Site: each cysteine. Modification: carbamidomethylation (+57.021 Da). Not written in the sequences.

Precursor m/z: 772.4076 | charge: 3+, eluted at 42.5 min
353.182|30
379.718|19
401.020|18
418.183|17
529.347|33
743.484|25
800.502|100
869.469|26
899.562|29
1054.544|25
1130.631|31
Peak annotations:
y4 529.347
y6 743.484
y7 800.502
y8 899.562
y10 1130.631
b11 1054.544
b4-18 353.182
Possible peptides:
- EGLALVNGTQAMCAVGTLLQLR (90%)
Modifications: only the fixed ones
Theoretical neutral mass: 2314.2137 Da
Error: -5.5 ppm
Explained intensity: 77%
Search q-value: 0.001
From protein: Histidine ammonia-lyase (hutH, Q1D6R1)
Taxon: Myxococcus xanthus
Neutral mass: 2314.201 Da
Order not shown by the fragments: E1-A11, C13-A14, T17-L18, L19-R22

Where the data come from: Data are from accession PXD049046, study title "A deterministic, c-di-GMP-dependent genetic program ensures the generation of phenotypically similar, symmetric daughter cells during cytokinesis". The sample derives from Myxococcus xanthus. Sample details: material: cells; treatment: biotin 100 µM and cephalexin 35 µg/ml; time: 4 h; medium: 1% CTT liquid medium; extract: streptavidin enrichment of biotinylated proteins, on-bead tryptic digest. The enzyme used for digestion was trypsin. The instrument was Orbitrap Exploris 480, and the fragmentation method was HCD.